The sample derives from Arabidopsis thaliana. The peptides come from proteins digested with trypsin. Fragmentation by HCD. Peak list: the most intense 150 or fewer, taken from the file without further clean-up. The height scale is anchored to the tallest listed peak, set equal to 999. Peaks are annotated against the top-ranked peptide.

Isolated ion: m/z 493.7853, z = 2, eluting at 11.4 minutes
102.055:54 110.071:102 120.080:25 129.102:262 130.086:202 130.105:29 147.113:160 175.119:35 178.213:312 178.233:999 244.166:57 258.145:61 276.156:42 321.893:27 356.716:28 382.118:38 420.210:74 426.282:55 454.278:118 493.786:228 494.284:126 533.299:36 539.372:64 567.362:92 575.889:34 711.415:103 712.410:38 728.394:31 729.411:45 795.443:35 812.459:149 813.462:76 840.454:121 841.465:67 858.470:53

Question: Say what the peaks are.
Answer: 147.113 = y1+ +K | 276.156 = y2+ +E | 420.210 = y4+ +SG | 533.299 = y5+ +L | 729.411 = y7+ +PV | 454.278 = b4+ | 567.362 = b5+ +L | 711.415 = b7+ +SG | 840.454 = b8+ +E | 129.102 = y1-H2O+ | 130.086 = y1-NH3+ | 258.145 = y2-H2O+ | 812.459 = y8-H2O+ | 426.282 = a4+ | 493.786 = precursor++ | 102.055 = immonium E | 130.105 = y1-H2O+ 13C | 494.284 = precursor++ 13C | 813.462 = y8-H2O+ 13C

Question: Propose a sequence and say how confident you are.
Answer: RTPVLSGEK, confident, 99%

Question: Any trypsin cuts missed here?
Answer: 1 skipped, after R1.

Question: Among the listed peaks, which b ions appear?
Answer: b4, b5, b7 and b8.

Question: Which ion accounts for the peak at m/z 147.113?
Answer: Peak at m/z 147.113, assigned y1+: the last residue (K), charge 1+.

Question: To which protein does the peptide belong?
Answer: SUN domain-containing protein 2 (SUN2, Q9SG79), residues 17 to 25 (other genes whose proteins hold it: 2).